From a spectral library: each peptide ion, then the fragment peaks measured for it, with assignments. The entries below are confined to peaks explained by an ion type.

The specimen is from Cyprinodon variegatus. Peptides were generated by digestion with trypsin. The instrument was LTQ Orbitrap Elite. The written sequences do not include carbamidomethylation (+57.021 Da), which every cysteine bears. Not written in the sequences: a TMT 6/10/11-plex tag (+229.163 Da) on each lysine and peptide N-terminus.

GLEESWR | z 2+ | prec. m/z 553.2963
mz = 102.055 height = 9 id = E immonium
mz = 112.087 height = 8 id = R-NH3 immonium
mz = 158.092 height = 18 id = y1-NH3+
mz = 159.092 height = 89 id = W immonium
mz = 175.119 height = 71 id = y1+
mz = 230.170 height = 46 id = cleaved tag
mz = 287.192 height = 16 id = b1+
mz = 344.172 height = 18 id = y2-NH3+
mz = 361.198 height = 11 id = y2+
mz = 372.281 height = 14 id = a2+
mz = 400.276 height = 29 id = b2+
mz = 431.203 height = 5 id = y3-NH3+
mz = 448.230 height = 26 id = y3+
mz = 501.323 height = 18 id = a3+
mz = 529.318 height = 52 id = b3+
mz = 577.273 height = 19 id = y4+
mz = 630.365 height = 28 id = a4+
mz = 658.361 height = 60 id = b4+
mz = 706.313 height = 9 id = y5+
mz = 717.396 height = 20 id = a5+
mz = 727.382 height = 15 id = b5-H2O+
mz = 745.393 height = 34 id = b5+
mz = 819.396 height = 6 id = y6+
mz = 1105.584 height = 100 id = parent+
Match probability: 0.99

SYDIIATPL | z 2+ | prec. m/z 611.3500
mz = 229.155 height = 39 id = y2+
mz = 230.171 height = 7 id = cleaved tag
mz = 317.203 height = 6 id = b1+
mz = 595.292 height = 100 id = b3+
mz = 680.380 height = 9 id = a4+
mz = 708.376 height = 36 id = b4+
mz = 793.460 height = 5 id = a5+
mz = 821.464 height = 20 id = b5+
mz = 993.535 height = 7 id = b7+
Match probability: 0.95